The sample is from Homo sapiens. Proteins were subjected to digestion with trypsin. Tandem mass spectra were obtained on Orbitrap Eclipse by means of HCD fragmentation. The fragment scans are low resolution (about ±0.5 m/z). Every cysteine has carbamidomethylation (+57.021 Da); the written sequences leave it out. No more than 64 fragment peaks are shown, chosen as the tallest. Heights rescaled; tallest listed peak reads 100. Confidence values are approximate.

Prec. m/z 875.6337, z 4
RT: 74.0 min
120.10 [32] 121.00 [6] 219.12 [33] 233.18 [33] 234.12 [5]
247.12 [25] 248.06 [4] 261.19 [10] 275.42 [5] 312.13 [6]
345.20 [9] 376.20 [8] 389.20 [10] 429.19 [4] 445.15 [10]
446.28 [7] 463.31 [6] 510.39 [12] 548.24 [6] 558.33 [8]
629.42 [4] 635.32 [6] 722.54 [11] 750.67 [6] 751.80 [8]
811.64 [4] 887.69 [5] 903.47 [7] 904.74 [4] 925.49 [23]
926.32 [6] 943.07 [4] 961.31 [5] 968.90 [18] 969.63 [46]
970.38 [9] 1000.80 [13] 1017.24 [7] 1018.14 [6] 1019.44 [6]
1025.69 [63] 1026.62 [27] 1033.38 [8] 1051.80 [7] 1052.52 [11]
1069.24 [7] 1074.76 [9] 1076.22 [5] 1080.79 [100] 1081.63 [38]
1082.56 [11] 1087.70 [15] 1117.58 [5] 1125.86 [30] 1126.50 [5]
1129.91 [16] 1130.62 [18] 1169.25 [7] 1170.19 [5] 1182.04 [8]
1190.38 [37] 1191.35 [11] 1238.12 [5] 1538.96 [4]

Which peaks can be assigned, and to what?
mz,ion
120.10,immonium F
233.18,a2
261.19,b2
345.20,y3
510.39,y8^2
722.54,y12^2
903.47,y23^3
943.07,y16-H2O^2
1000.80,y17^2 or b18^2
1019.44,y8
1052.52,b28^3
1080.79,y29^3
1087.70,y19^2
1125.86,b21^2
1129.91,y30^3
1169.25,y20^2

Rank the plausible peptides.
IFSGGDQSFSHYSSPQNCGPPDDFRCPNPTK
P(correct): 0.99

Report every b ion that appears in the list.
b2, b21 and b28.

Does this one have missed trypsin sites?
The sequence shows 1: after R25.

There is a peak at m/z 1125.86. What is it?
m/z 1125.86 = b21^2; the first 21 residues (IFSGGDQSFSHYSSPQNCGPP), charge 2+.

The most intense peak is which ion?
The peak at m/z 1080.79 belongs to y29^3, i.e. the last 29 residues (SGGDQSFSHYSSPQNCGPPDDFRCPNPTK), charge 3+.